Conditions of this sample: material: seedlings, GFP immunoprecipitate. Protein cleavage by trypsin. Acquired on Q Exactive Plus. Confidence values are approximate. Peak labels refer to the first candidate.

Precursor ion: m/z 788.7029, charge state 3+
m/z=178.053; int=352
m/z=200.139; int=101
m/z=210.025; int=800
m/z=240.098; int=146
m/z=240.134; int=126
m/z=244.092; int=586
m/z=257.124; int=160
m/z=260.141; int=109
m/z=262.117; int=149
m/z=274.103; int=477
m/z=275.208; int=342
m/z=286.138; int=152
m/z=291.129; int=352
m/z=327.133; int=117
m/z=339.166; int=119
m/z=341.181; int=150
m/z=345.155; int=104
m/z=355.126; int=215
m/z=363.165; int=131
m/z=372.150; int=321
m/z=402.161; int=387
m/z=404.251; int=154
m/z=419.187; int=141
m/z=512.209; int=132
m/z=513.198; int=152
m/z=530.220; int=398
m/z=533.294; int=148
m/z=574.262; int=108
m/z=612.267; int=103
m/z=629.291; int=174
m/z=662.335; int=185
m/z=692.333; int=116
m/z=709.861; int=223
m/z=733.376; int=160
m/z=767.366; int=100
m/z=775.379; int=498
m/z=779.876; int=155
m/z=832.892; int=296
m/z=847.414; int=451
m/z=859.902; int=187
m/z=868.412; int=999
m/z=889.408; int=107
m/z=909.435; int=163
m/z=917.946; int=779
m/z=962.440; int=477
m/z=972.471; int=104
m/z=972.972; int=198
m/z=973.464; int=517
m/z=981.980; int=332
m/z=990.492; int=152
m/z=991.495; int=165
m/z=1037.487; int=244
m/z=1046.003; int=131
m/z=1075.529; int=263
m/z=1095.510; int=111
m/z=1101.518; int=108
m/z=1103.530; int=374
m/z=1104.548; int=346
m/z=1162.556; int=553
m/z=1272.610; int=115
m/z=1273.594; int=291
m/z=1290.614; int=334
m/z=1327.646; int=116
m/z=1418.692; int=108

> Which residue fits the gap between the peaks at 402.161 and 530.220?
The gap is 128.059, which matches glutamine (Q), residue mass 128.059.

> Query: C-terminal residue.
Lysine, written K.

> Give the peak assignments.
- 244.092: internal DQ
- 257.124: internal QQ
- 260.141: internal MK
- 274.103: b3
- 275.208: y2
- 286.138: internal VAD
- 372.150: internal DQQ
- 402.161: b4
- 404.251: y3
- 512.209: b5-H2O
- 513.198: b5-NH3
- 530.220: b5
- 533.294: y4
- 612.267: b6-NH3
- 629.291: b6
- 662.335: y5
- 709.861: y12++
- 733.376: y6
- 775.379: y13++
- 832.892: y14++
- 847.414: y7
- 859.902: y15-NH3++
- 868.412: y15++
- 909.435: y16-NH3++
- 917.946: y16++
- 962.440: y8
- 972.972: y17-H2O++
- 973.464: y17-NH3++
- 981.980: y17++
- 1037.487: y18-NH3++
- 1046.003: y18++
- 1075.529: y9
- 1162.556: y10
- 1272.610: y11-H2O
- 1273.594: y11-NH3
- 1290.614: y11

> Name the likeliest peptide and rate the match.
{"SADQQVADMKQSLDNAEEEKK": "confident, 99%"}

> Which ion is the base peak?
The signal at m/z 868.412 corresponds to y15++, namely the last 15 residues (ADMKQSLDNAEEEKK), charge 2+.